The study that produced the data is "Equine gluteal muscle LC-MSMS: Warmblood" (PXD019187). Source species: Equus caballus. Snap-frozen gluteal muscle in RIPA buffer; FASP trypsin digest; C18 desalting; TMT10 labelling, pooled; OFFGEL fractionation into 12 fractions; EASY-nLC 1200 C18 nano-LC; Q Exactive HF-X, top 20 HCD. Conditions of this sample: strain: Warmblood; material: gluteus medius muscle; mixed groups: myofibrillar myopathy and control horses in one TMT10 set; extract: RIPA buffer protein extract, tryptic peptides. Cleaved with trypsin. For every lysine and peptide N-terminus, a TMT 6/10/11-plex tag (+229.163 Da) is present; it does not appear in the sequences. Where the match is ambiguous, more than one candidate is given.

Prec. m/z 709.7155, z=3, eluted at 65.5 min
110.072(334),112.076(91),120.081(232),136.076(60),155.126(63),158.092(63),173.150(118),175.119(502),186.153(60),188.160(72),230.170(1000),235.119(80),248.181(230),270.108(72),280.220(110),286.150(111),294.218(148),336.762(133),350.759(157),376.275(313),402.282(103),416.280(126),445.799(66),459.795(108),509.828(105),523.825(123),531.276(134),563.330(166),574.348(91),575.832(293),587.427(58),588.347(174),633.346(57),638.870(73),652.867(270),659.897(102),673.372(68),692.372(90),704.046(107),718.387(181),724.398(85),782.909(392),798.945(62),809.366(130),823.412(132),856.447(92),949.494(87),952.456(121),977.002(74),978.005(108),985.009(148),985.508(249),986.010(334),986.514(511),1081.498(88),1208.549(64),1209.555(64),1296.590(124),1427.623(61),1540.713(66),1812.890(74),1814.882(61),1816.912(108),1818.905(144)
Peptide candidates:
* KLMSQEEMEFIQR | 99%
Precursor error: -1.1 ppm
Explained intensity: 48%
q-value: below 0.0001
Fragment matches: intact tag = 230.17, y(1) = 175.12, b(9)++ = 782.91, b(7)++ = 652.87, F immonium = 120.08, b(8)++ = 718.39, b(6)++ = 588.35, y(4) = 563.33, b(2)++ = 350.76, b(1)++ = 294.22, y(6) = 823.41, b(3)++ = 416.28, y(10) = 1296.59, b(5)++ = 523.83, y(7) = 952.46, y(2)-NH3 = 286.15, b(4)++ = 459.80, parent-NH3+++ = 704.05, b(10)++ = 856.45, y(5) = 692.37, y(8) = 1081.50, y(12) = 1540.71, y(9) = 1209.56, y(1)-NH3 = 158.09, y(11) = 1427.62, b(1) = 587.43